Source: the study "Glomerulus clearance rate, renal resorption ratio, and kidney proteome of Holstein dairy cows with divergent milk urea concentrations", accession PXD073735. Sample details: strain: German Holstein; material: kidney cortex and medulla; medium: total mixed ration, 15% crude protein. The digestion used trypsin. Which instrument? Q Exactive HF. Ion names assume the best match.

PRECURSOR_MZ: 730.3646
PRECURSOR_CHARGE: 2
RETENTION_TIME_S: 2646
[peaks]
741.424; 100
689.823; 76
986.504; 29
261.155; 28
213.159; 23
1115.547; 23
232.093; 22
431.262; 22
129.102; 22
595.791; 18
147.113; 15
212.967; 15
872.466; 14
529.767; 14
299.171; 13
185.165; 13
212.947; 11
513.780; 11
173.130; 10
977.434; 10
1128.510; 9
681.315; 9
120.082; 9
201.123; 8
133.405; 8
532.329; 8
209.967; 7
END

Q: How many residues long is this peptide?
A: It contains 14 residues.

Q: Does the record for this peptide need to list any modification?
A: No, there is none to report.

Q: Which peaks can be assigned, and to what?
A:
* 741.424 = y7
* 986.504 = y9
* 261.155 = y2
* 1115.547 = y10
* 232.093 = b3
* 431.262 = y4
* 129.102 = y1-18
* 147.113 = y1
* 872.466 = y8
* 173.130 = SL-28 internal
* 201.123 = SL internal

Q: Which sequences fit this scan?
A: SGSLENMPNVGINK [99%]

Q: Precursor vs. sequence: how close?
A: The theoretical m/z is 730.3641, which gives an error of +0.7 ppm.

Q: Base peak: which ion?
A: For m/z 741.424, the assignment is y7: the last 7 residues (PNVGINK), charge 1+.

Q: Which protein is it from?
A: Biliverdin reductase A (BLVRA, A0AAA9T1Q1), residues 259 to 272.

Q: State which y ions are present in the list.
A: y1, y2, y4, y7, y8, y9 and y10.